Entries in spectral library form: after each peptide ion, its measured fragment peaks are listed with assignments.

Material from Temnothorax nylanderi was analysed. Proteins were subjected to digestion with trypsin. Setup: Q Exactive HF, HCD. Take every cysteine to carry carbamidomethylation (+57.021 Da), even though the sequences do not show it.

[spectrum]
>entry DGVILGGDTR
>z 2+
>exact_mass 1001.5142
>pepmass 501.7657
110.072/19,
115.021/28,
120.081/21,
129.103/24,
130.086/11,
136.076/20,
141.102/11,
143.014/7,
144.081/7,
147.113/23,
160.043/51,
160.567/9,
169.099/11,
173.056/9 <b2>,
175.119/16 <y1>,
176.021/18,
178.054/100,
187.043/16,
192.014/15,
199.181/12,
205.055/18,
206.030/15,
210.026/30,
213.089/9,
228.266/52,
244.130/18 <a3>,
244.167/15,
260.041/10,
262.060/9,
265.962/9,
272.125/85 <b3>,
276.167/61 <y2>,
278.052/11,
322.571/8,
366.975/9,
385.208/13 <b4>,
395.745/8,
505.236/64 <y5>,
618.320/87 <y6>,
731.410/57 <y7>
Est. probability: 99%